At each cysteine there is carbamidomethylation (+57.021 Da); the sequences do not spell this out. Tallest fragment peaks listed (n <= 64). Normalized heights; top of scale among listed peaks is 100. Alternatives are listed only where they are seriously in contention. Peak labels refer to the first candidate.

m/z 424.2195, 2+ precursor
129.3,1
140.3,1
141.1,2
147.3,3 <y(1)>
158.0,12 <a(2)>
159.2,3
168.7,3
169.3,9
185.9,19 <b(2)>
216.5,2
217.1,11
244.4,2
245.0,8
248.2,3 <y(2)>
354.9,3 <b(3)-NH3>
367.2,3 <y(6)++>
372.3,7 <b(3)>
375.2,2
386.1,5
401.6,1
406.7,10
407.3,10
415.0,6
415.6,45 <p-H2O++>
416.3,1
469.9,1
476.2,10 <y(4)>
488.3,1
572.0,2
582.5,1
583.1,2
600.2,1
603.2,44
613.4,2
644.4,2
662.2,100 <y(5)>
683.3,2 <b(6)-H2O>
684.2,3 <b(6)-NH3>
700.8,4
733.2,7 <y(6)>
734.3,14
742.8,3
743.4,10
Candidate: NAWDLTK [very high]
Modifications: none | Chemical formula: C38H58N10O12 | Calculated mass: 846.4236 Da | Error: +1.0 ppm | Matched intensity: 57% | Backbone bonds with an ion: 5 of 6 | Protein: Glutamyl-tRNA(Gln) amidotransferase subunit A (gatA, A0A2T5IMB0) | Protein positions: 141-147 | Neutral mass: 846.424 Da

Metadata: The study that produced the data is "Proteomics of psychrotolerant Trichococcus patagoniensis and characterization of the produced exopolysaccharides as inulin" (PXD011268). Organism: Trichococcus patagoniensis. Sample conditions: strain: DSM 18806T; material: cells; treatment: growth at 30 °C; extract: French press lysate, in-gel tryptic digest; fraction: gel slice b. The digestion used trypsin. Acquisition: CID on LTQ Orbitrap. MS2 resolution: low (0.5 m/z tolerance).